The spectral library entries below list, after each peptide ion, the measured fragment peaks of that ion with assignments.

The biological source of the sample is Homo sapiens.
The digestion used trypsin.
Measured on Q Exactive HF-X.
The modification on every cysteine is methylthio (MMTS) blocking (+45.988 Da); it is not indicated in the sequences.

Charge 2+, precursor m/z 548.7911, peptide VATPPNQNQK
> (129.1030,9) <y_1-H2O>
> (143.1180,17) <a_2>
> (147.1130,5) <y_1>
> (153.1020,9) <b_2-H2O>
> (171.1130,55) <b_2>
> (173.0920,8) <internal AT>
> (181.0970,8) <internal TP-H2O>
> (199.1080,4) <internal TP>
> (209.0920,3)
> (217.1730,2)
> (226.1180,3)
> (226.1550,2)
> (226.3010,2)
> (226.3230,6)
> (226.3540,16)
> (226.3770,3)
> (227.1390,7)
> (227.3950,3)
> (258.1450,2) <y_2-NH3>
> (265.6560,2)
> (272.1590,13) <b_3>
> (278.1510,3)
> (309.1550,2) <internal PPN>
> (329.7510,2)
> (356.1750,2) <y_6-NH3^2>
> (364.6880,16) <y_6^2>
> (404.7010,6) <y_7-NH3^2>
> (413.2140,100) <y_7^2>
> (424.8530,2)
> (437.2160,2) <internal PPNQ>
> (446.2220,4)
> (454.2040,2) <internal PNQN>
> (454.7320,12) <y_8-H2O^2>
> (463.7420,4) <y_8^2>
> (490.2520,7) <y_9-H2O^2>
> (551.2560,5) <internal PPNQN>
> (631.3150,10) <y_5>
> (679.3170,4) <internal PPNQNQ>
> (680.3100,2)
> (697.3230,5)
> (711.3470,6) <y_6-NH3>
> (728.3680,60) <y_6>
> (805.9600,2)
> (807.4070,4)
> (808.3860,4)
> (809.4020,3)
> (825.4210,67) <y_7>
> (921.6470,2)
> (926.4660,5) <y_8>
Estimated confidence: 99%

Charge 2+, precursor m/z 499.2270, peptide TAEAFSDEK
> (101.0710,15)
> (102.0550,13) <imm E>
> (110.0710,6)
> (112.0510,23)
> (120.0810,23) <imm F>
> (129.0660,11)
> (129.1020,28) <y_1-H2O>
> (130.0860,14) <y_1-NH3>
> (136.0610,16)
> (145.0970,100) <a_2>
> (147.1130,25) <y_1>
> (152.0560,19)
> (155.0810,9) <b_2-H2O>
> (156.0510,4)
> (157.0600,10)
> (159.0770,4)
> (159.0910,16)
> (161.3310,5)
> (171.6480,4)
> (173.0920,56) <b_2>
> (175.0710,11) <internal SD-CO>
> (175.1180,7)
> (185.0540,6) <internal SD-H2O>
> (201.0860,15) <internal AE>
> (203.0660,10) <internal SD>
> (226.7170,16)
> (226.7600,7)
> (227.4210,19)
> (227.4460,24)
> (227.4710,5)
> (234.1440,27)
> (240.1330,6)
> (244.1660,10)
> (258.1450,27) <y_2-H2O>
> (260.1390,8)
> (274.1050,5)
> (276.1550,31) <y_2>
> (286.1030,8)
> (341.2160,22)
> (350.1330,4) <internal FSD>
> (391.1830,10) <y_3>
> (420.2090,14)
> (478.2150,21) <y_4>
> (507.2420,36)
> (518.2430,4)
> (532.1970,6)
> (625.2790,15) <y_5>
> (693.3170,13)
> (696.3200,18) <y_6>
> (794.3730,7)
> (807.3470,6) <y_7-H2O>
> (825.3600,22) <y_7>
> (896.4070,5) <y_8>
Estimated confidence: 99%